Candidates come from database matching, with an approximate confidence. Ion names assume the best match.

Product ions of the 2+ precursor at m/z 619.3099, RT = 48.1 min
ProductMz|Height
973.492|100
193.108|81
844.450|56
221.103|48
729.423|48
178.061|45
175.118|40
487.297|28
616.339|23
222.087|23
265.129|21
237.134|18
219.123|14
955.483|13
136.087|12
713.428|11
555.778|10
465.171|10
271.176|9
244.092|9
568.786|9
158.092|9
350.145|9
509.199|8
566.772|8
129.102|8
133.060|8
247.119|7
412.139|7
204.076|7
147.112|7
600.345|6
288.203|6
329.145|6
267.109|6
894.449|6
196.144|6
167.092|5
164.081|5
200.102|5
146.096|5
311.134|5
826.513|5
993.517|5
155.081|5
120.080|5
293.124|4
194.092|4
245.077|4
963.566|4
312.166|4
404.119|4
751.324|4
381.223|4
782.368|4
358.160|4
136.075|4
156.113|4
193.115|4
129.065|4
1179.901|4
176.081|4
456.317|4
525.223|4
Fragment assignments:
* 175.118 = y1+
* 288.203 = y2+
* 487.297 = y4+
* 616.339 = y5+
* 729.423 = y6+
* 844.450 = y7+
* 973.492 = y8+
* 555.778 = y9++
* 265.129 = b2+
* 509.199 = b4+
* 751.324 = b6+
* 158.092 = y1-NH3+
* 271.176 = y2-NH3+
* 955.483 = y8-H2O+
* 247.119 = b2-H2O+
* 237.134 = a2+
* 200.102 = internal-AQ
* 245.077 = internal-ED
* 267.109 = internal-HE
* 311.134 = internal-EAQ-H2O
* 329.145 = internal-EAQ
* 358.160 = internal-EDI
Candidates, best first:
1. [Delta:H(2)C(2)]-THEDIEAQIR, 85%
Modifications: an acetaldehyde adduct on the N-terminus; Calculated mass: 1236.6099 Da; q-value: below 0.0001; Protein match: Splicing factor 3B subunit 1 (SF3B1, O75533); Residues: 7-16; Protein's organism: Homo sapiens; Order not shown by the fragments: A7-Q8

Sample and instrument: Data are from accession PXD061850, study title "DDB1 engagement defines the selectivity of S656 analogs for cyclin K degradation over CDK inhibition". The sample analysed here came from Homo sapiens. Conditions of this sample: strain: OCI-AML5; material: cells. Enzyme used for proteolysis: trypsin. Data were collected with HCD fragmentation on Q Exactive HF.